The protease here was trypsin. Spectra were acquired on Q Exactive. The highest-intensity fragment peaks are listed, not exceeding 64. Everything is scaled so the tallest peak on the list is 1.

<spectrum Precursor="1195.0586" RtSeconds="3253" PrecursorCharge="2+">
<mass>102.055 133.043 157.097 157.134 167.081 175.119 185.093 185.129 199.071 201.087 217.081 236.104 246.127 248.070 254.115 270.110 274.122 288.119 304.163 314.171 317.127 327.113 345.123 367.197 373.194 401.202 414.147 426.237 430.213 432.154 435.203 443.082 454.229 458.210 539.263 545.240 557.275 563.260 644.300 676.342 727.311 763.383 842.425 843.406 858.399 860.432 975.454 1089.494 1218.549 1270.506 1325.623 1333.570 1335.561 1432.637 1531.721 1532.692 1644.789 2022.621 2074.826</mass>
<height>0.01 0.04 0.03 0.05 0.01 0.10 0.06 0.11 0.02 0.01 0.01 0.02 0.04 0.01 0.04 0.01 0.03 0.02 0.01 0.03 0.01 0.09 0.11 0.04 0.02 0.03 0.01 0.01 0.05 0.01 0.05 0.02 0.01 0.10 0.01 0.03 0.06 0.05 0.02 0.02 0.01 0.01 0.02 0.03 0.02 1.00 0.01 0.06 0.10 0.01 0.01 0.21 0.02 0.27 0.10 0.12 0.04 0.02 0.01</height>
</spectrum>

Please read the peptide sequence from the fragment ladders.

Since the precursor at m/z 1195.0586 has charge 2+, its neutral mass is 2388.103 Da.

y series (read from the C-terminus; start 19.018, water plus a proton):
y1 175.119: +156.101 = R
y2 304.163: +129.044 = E
y3 435.203: +131.040 = M
y4 563.260: +128.057 = Q
y5 676.342: +113.082 = L/I
y6 763.383: +87.041 = S
y7 860.432: +97.049 = P
y8 975.454: +115.022 = D
y9 1089.494: +114.040 = N
y10 1218.549: +129.055 = E
y11 1333.570: +115.021 = D
y12 1432.637: +99.067 = V
y13 1531.721: +99.084 = V
y14 1644.789: +113.068 = L/I
From the last y ion up to MH+: 744.32 = residues not identified by this step

The b ladder begins at 1.007 (a proton) and is read from the N-terminus:
b2 185.129: +184.122 = a mass that would fit A + L/I
b3 314.171: +129.042 = E
b4 401.202: +87.031 = S
b ion 858.399: +457.197 = residues not identified by this step

Joining the ladders at b 401.202 and y 1644.789: 344.13 = residues not identified by this step

Result: [184.122]ES[344.13]LVVDENDPSLQMER, incomplete where a mass is shown. I and L are not distinguished.

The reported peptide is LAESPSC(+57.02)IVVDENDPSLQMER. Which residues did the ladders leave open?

LA accounts for the 184.122 gap (calc. 184.121).
PSC(+57.02) accounts for the 344.13 gap (calc. 344.115).
Its calculated mass is 2388.094 Da, and the precursor gives 2388.103.

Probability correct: 99%
Fragment annotation:
y(1)	175.12
y(2)	304.16
y(3)	435.20
y(4)	563.26
y(5)	676.34
y(6)	763.38
y(7)	860.43
y(8)	975.45
y(9)	1089.49
y(10)	1218.55
y(11)	1333.57
y(12)	1432.64
y(13)	1531.72
y(14)	1644.79
b(2)	185.13
b(3)	314.17
b(4)	401.20
b(8)	858.40
y(4)-H2O	545.24
y(7)-H2O	842.43
y(7)-NH3	843.41
b(7)-H2O	727.31
a(2)	157.13
internal SP-CO	157.10
internal SP-H2O	167.08
internal SP	185.09
internal ES-H2O	199.07
internal AE	201.09
internal ES	217.08
internal C(+57.02)I-CO	246.13
internal SC(+57.02)	248.07
internal AES-H2O	270.11
internal C(+57.02)I	274.12
internal AES	288.12
internal PSC(+57.02)-H2O	327.11
internal PSC(+57.02)	345.12
internal C(+57.02)IV	373.19
internal PSLQ	426.24
internal SPSC(+57.02)	432.15
internal PSC(+57.02)I	458.21
internal PSC(+57.02)IV	557.28
imm(E)	102.06
imm(C(cam))	133.04